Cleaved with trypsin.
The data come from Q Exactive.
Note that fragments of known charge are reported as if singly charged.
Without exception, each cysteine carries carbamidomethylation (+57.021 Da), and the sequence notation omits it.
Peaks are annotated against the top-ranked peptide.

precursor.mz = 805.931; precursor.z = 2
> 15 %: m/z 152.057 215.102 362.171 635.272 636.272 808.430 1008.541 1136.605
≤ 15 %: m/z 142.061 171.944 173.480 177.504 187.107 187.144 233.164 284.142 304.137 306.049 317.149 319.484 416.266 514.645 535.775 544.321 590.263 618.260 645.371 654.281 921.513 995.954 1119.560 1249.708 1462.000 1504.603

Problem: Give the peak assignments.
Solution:
416.266,y(3) +LQR
544.321,y(4) +Q
645.371,y(5) +T
808.430,y(6) +Y
921.513,y(7) +L
1008.541,y(8) +S
1136.605,y(9) +Q
215.102,b(2) +DV
362.171,b(3) +F
187.107,a(2)

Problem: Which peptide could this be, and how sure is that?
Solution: DVFLQSLYTQLQR
ID confidence: almost certain
Next best: none in contention

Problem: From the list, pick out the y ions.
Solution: y3, y4, y5, y6, y7, y8 and y9.

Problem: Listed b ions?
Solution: b2 and b3.